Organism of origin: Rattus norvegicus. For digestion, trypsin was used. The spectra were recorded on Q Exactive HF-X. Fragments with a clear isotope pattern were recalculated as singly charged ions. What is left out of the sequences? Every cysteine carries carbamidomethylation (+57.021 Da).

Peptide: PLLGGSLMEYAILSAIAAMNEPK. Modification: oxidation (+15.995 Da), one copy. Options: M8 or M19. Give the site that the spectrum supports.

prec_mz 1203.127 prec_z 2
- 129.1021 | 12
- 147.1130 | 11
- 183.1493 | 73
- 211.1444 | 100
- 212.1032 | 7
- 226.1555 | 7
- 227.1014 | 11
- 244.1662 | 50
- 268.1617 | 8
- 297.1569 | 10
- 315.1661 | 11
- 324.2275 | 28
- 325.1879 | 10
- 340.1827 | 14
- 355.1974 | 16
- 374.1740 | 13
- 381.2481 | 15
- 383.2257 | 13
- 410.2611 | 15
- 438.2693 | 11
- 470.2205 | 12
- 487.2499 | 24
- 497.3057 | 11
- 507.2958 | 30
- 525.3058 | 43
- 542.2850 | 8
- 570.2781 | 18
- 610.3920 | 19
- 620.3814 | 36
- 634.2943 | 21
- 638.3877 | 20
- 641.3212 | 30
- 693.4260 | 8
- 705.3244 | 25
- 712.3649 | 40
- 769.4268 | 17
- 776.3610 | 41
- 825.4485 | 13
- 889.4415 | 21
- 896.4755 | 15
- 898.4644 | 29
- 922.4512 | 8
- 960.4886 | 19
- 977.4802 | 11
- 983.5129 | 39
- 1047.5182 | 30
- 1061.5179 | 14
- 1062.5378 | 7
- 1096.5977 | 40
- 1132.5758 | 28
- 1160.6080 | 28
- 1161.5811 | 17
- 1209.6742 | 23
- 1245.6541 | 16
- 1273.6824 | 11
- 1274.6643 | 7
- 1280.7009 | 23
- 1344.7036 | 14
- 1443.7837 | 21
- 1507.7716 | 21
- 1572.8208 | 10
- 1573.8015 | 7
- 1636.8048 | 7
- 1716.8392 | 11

The location is M19: PLLGGSLMEYAILSAIAAM[Oxidation]NEPK. ion(s): y7 at 776.3610, b9 at 898.4644 and y10 at 1047.5182 | fits: M19 | does not fit: M8.

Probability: 0.99
Interpreted peaks:
| m/z | ion |
|---|---|
| 129.1021 | y1-H2O |
| 147.1130 | y1 |
| 183.1493 | a2 |
| 211.1444 | b2 |
| 226.1555 | y2-H2O |
| 227.1014 | int(EP) |
| 244.1662 | y2 |
| 315.1661 | int(LGGS) |
| 324.2275 | b3 |
| 355.1974 | y3-H2O |
| 374.1740 | int(LME) |
| 381.2481 | b4 |
| 438.2693 | b5 |
| 470.2205 | y4-NH3 |
| 487.2499 | y4 |
| 497.3057 | a6 |
| 507.2958 | b6-H2O |
| 525.3058 | b6 |
| 610.3920 | a7 |
| 620.3814 | b7-H2O |
| 634.2943 | y5 |
| 638.3877 | b7 |
| 641.3212 | y6-CH4SO |
| 705.3244 | y6 |
| 712.3649 | y7-CH4SO |
| 769.4268 | b8 |
| 776.3610 | y7 |
| 825.4485 | y8-CH4SO |
| 889.4415 | y8 |
| 898.4644 | b9 |
| 960.4886 | y9 |
| 983.5129 | y10-CH4SO |
| 1047.5182 | y10 |
| 1061.5179 | b10 |
| 1096.5977 | y11-CH4SO |
| 1132.5758 | b11 |
| 1160.6080 | y11 |
| 1245.6541 | b12 |
| 1273.6824 | y12 |
| 1344.7036 | y13 |
| 1443.7837 | y14-CH4SO |
| 1507.7716 | y14 |
| 1572.8208 | y15-CH4SO |
| 1636.8048 | y15 |